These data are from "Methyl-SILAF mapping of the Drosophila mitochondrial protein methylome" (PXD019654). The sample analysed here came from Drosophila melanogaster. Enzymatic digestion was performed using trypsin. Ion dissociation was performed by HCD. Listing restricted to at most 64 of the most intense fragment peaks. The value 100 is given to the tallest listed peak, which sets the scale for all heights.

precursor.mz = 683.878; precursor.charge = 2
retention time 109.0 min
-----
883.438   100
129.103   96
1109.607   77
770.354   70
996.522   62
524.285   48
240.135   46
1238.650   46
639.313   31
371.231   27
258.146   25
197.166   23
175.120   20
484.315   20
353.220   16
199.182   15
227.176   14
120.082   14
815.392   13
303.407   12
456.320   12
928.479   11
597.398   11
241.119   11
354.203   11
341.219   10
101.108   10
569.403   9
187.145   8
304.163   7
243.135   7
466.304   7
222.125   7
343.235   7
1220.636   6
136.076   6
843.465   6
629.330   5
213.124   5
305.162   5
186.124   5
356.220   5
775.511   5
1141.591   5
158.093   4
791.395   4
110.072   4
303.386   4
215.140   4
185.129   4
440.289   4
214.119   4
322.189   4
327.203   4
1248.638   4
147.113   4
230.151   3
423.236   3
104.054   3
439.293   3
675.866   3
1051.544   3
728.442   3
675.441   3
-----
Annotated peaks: [(175.120, "y1+ +R"), (322.189, "y2+ +F"), (423.236, "y3+ +T"), (524.285, "y4+ +T"), (639.313, "y5+ +D"), (770.354, "y6+ +M"), (883.438, "y7+ +L"), (996.522, "y8+ +L"), (1109.607, "y9+ +L"), (1238.650, "y10+ +E"), (258.146, "b2+ +KE"), (371.231, "b3+ +L"), (484.315, "b4+ +L"), (597.398, "b5+ +L"), (728.442, "b6+ +M"), (843.465, "b7+ +D"), (158.093, "y1-NH3+"), (305.162, "y2-NH3+"), (1220.636, "y10-H2O+"), (240.135, "b2-H2O+"), (241.119, "b2-NH3+"), (353.220, "b3-H2O+"), (354.203, "b3-NH3+"), (466.304, "b4-H2O+"), (101.108, "a1+"), (230.151, "a2+"), (343.235, "a3+"), (456.320, "a4+"), (569.403, "a5+"), (199.182, "LL-CO internal"), (215.140, "EL-CO internal"), (227.176, "LL internal"), (243.135, "EL internal"), (356.220, "ELL internal"), (104.054, "M immonium"), (120.082, "F immonium")]
Best hit: KELLLMDTTFR
Probability correct: 0.99
Chemical formula: C61H103N15O18S
Cleavages seen: 10 of 10
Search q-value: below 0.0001
Taxon: Drosophila melanogaster
Order not shown by the fragments: none